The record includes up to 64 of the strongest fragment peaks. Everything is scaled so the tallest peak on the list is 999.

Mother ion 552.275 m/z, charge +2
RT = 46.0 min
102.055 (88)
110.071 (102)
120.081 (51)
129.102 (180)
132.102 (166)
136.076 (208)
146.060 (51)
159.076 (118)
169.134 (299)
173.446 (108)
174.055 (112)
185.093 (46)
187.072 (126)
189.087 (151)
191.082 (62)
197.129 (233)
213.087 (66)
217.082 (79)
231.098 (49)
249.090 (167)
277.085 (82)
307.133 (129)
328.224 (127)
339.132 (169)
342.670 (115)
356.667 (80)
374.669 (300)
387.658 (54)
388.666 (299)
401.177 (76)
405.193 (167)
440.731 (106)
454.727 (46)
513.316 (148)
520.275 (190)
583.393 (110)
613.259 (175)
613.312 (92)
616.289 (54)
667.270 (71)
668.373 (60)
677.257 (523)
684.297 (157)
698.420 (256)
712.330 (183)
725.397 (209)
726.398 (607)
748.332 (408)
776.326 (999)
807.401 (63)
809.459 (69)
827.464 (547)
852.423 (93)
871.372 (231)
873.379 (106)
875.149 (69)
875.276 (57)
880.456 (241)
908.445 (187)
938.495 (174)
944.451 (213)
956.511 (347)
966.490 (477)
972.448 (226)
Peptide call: M(ox)EEDRVPVI, 0.99
Elemental formula: C46H78N12O17S
Calculated monoisotopic mass: 1102.5329 Da
Observed mass: 1102.535 Da
Order taken from the database: none
Peak labels: 102.055 (imm. E), 132.102 (y1), 213.087 (b2-64), 249.090 (a2), 277.085 (b2), 328.224 (y3), 339.132 (b5^2), 388.666 (b6^2), 401.177 (internal-EDR), 520.275 (p-64^2), 583.393 (y5), 613.259 (b5-64), 677.257 (b5), 698.420 (y6), 712.330 (b6-64), 748.332 (a6), 776.326 (b6), 809.459 (y7-18), 827.464 (y7), 873.379 (b7), 908.445 (b8-64), 938.495 (y8-18), 944.451 (a8), 956.511 (y8), 972.448 (b8)

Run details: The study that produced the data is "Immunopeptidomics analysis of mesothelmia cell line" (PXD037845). Sample from Homo sapiens. Digestion protocol: none (no protease). The measurements were made on Orbitrap Fusion.